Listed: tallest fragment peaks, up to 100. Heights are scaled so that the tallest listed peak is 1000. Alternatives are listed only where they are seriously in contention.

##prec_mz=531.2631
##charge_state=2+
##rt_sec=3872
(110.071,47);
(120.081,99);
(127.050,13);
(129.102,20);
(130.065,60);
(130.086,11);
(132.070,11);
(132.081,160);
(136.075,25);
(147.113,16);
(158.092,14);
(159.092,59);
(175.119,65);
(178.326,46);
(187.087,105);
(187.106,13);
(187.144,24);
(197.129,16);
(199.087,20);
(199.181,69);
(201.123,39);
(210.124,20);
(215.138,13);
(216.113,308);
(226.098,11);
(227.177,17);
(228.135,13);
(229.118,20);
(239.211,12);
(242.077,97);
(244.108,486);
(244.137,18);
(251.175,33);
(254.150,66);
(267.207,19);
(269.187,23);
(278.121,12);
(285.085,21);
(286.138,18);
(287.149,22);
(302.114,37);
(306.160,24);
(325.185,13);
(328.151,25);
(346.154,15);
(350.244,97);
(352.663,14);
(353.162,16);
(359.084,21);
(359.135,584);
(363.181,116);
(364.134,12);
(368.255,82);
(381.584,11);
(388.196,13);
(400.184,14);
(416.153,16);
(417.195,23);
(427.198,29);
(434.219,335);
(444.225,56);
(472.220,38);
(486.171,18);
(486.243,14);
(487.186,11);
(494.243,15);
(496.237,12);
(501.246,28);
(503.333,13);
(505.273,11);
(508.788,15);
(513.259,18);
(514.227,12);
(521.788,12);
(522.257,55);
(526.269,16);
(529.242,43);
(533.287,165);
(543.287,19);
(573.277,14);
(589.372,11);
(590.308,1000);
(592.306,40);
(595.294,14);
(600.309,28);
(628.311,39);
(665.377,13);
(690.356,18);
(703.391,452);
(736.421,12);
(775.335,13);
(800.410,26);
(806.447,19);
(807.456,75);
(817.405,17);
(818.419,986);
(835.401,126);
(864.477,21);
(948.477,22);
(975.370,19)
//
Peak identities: 590.308 -> y6, 818.419 -> y8, 359.135 -> b3, 244.108 -> b2, 703.391 -> y7, 434.219 -> y4, 216.113 -> a2, 533.287 -> y5, 363.181 -> y3, 175.119 -> y1, 159.092 -> W immonium, 444.225 -> a4, 522.257 -> p-H2O²⁺, 529.242 -> b5, 201.123 -> internal DL-CO, 628.311 -> b6, 472.220 -> b4, 302.114 -> internal WD, 501.246 -> a5, 800.410 -> y8-H2O, 306.160 -> y2, 417.195 -> y4-NH3, 229.118 -> internal DL, 286.138 -> internal DLG, 346.154 -> y3-NH3, 494.243 -> y9-NH3²⁺, 158.092 -> y1-NH3, 573.277 -> y6-NH3, 228.135 -> internal GVA, 226.098 -> b2-H2O
Plausible peptides:
#1 GWDLGVAGMR (prob. 0.99)
Mods: none
Molecular formula: C46H72N14O13S
Mass error: -0.7 ppm
Intensity explained: 71%
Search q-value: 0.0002
Protein match: FK506-binding protein (FGENESH: predicted gene_3.656, A0A0K3C9D8)
Protein positions: 347-356
Species: Rhodotorula toruloides
Order not fixed by the main ion series: G1-W2

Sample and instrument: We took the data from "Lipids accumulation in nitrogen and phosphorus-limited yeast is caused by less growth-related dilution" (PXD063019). Organisms in this study: Yarrowia lipolytica and Rhodotorula toruloides. Recorded for this sample: strain: IFO0880; material: cells; method: label-free data-dependent acquisition, Orbitrap Fusion Lumos. Proteins were cut into peptides with trypsin. Fragmentation method: HCD.